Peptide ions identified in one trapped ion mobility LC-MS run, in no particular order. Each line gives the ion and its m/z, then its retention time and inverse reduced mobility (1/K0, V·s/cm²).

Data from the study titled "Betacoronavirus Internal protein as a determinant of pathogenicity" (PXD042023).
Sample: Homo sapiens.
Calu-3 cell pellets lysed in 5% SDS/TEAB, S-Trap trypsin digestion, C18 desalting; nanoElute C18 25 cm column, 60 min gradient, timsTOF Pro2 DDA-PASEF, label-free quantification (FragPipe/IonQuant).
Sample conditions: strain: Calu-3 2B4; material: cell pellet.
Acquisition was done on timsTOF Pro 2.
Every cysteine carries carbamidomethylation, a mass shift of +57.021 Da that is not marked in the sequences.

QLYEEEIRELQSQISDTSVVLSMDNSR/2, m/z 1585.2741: 51.2 min, 1/K0 1.465
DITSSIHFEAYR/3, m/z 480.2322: 36.3 min, 1/K0 0.793
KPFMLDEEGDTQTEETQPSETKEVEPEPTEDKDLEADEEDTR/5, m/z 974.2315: 34.0 min, 1/K0 1.040
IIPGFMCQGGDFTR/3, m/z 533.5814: 40.8 min, 1/K0 0.799
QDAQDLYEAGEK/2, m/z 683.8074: 21.3 min, 1/K0 0.927
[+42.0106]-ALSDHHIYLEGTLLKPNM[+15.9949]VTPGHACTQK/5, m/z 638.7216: 37.4 min, 1/K0 0.946
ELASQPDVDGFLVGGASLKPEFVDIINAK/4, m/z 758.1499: 52.0 min, 1/K0 1.013
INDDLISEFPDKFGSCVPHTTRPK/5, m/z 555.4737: 38.6 min, 1/K0 0.841
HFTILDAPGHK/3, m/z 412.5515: 21.5 min, 1/K0 0.747
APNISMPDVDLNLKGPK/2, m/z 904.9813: 40.1 min, 1/K0 1.166
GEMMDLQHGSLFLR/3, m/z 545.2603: 40.6 min, 1/K0 0.823
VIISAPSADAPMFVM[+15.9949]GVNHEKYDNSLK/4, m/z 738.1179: 39.3 min, 1/K0 1.002
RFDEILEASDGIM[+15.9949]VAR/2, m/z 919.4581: 39.7 min, 1/K0 1.145
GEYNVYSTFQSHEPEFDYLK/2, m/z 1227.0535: 42.9 min, 1/K0 1.295
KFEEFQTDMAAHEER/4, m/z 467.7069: 23.5 min, 1/K0 0.773
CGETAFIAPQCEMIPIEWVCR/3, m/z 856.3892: 52.1 min, 1/K0 1.072
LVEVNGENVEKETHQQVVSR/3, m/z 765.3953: 24.5 min, 1/K0 0.988
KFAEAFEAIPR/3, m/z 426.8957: 32.2 min, 1/K0 0.754
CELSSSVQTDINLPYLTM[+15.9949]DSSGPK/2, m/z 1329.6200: 45.2 min, 1/K0 1.356
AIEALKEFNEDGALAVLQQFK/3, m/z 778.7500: 50.8 min, 1/K0 1.049
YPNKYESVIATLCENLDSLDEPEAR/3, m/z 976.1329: 50.0 min, 1/K0 1.038
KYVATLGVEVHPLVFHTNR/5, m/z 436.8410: 34.8 min, 1/K0 0.814
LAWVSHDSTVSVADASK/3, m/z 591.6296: 30.0 min, 1/K0 0.886
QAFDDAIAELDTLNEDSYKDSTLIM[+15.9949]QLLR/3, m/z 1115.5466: 56.4 min, 1/K0 1.125
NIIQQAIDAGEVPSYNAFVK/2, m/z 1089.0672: 48.7 min, 1/K0 1.229
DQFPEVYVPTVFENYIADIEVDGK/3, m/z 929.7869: 58.0 min, 1/K0 1.034
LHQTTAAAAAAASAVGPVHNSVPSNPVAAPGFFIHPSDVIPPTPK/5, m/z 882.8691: 44.0 min, 1/K0 1.169
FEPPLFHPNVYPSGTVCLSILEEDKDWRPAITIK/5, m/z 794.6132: 50.0 min, 1/K0 1.083
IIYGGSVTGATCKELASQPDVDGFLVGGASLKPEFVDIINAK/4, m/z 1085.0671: 50.9 min, 1/K0 1.287
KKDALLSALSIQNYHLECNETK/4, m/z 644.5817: 37.2 min, 1/K0 0.940
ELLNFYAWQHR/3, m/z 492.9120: 40.7 min, 1/K0 0.785
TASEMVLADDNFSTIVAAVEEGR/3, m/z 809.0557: 53.4 min, 1/K0 1.047
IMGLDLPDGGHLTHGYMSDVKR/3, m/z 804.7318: 37.9 min, 1/K0 0.979
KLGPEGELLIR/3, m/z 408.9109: 30.5 min, 1/K0 0.753
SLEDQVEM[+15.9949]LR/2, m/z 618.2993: 33.4 min, 1/K0 0.916
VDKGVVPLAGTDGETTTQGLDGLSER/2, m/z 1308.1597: 38.5 min, 1/K0 1.312
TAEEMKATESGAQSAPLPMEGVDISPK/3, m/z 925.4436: 37.6 min, 1/K0 1.185
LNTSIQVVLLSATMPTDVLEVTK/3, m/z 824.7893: 55.2 min, 1/K0 0.955
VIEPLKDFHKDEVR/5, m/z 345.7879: 23.8 min, 1/K0 0.707
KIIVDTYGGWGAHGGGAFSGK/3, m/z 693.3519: 32.2 min, 1/K0 0.961
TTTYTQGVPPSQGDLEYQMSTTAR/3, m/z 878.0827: 36.5 min, 1/K0 0.994
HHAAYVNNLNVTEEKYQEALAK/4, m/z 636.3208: 28.7 min, 1/K0 0.943
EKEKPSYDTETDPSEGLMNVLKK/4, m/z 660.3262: 33.8 min, 1/K0 0.912
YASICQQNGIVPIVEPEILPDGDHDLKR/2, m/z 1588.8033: 44.7 min, 1/K0 1.466
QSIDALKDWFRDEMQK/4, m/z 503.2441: 43.3 min, 1/K0 0.821
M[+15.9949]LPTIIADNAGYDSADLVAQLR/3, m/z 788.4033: 49.4 min, 1/K0 1.043
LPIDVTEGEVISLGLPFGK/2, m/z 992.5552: 53.8 min, 1/K0 1.220
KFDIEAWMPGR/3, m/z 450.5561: 41.8 min, 1/K0 0.717
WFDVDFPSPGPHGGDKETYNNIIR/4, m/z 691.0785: 42.8 min, 1/K0 0.957